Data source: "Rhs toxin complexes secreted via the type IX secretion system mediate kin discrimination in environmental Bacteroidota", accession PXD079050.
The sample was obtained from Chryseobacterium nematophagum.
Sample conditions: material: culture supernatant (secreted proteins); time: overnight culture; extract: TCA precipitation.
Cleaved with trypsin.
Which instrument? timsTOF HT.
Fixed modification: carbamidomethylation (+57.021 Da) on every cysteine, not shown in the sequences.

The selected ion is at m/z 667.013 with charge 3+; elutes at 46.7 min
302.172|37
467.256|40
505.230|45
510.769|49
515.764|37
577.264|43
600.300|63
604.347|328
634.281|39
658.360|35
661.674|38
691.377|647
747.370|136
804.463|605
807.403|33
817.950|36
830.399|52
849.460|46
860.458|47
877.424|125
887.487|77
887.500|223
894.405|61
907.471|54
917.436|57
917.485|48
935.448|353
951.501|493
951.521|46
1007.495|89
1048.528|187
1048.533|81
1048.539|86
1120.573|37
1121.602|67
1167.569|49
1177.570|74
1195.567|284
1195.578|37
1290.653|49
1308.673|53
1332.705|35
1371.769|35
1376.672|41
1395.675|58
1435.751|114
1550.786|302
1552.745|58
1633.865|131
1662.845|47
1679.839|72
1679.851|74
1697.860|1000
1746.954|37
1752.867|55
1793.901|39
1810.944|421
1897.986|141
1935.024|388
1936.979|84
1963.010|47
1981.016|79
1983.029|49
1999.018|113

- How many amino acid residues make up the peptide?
  Number of residues: 18.

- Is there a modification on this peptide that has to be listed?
  Modified: yes (oxidation on M11).

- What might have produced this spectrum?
  1. TSIFDKDAGIM[Oxidation]LSPNFVK: secure, 99%

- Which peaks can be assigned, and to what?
  302.17  b3+
515.76  b10-H2O++
604.35  y5+
691.38  y6+
804.46  y7+
877.42  b16++
887.50  y8-CH4SO+
917.44  b9-H2O+
935.45  b9+
951.50  y8+
1048.53  b10+
1121.60  y10+
1167.57  a11+
1177.57  b11-H2O+
1195.57  b11+
1290.65  b12-H2O+
1371.77  y13-CH4SO+
1395.68  b13+
1435.75  y13+
1550.79  y14+
1633.87  y15-CH4SO+
1679.85  y15-H2O+
1697.86  y15+
1746.95  y16-CH4SO+
1793.90  y16-NH3+
1810.94  y16+
1897.99  y17+
1999.02  prec+